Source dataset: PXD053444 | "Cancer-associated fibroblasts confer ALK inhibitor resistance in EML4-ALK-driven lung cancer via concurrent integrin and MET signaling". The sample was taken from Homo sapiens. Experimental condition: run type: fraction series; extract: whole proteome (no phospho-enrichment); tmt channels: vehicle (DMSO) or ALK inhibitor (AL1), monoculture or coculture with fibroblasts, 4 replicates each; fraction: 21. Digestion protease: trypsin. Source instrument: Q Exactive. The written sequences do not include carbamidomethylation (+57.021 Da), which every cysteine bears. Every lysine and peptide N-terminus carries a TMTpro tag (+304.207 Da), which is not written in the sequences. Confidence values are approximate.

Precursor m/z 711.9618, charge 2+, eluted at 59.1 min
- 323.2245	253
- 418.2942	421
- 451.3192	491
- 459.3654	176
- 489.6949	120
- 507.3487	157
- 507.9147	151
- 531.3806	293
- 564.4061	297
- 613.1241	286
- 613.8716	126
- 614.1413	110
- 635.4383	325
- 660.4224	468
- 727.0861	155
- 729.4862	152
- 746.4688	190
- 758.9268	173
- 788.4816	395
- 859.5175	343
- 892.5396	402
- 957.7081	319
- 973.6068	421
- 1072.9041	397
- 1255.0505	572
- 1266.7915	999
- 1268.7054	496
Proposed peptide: LLEQALK, almost certain
Modified residues: only the fixed ones | Chemical formula: C53[13C]14H117N11[15N]4O17 | Theoretical neutral mass: 1421.9103 Da | Precursor error: -0.9 ppm | Bond coverage: 6 of 6 | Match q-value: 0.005 | Protein: DnaJ homolog subfamily C member 2 (DNAJC2, Q99543) | Order not shown by the fragments: none
Identified fragments: 418.29 b1 | 451.32 y1 | 531.38 b2 | 564.41 y2 | 635.44 y3 | 660.42 b3 | 746.47 y4-NH3 | 788.48 b4 | 859.52 b5 | 892.54 y5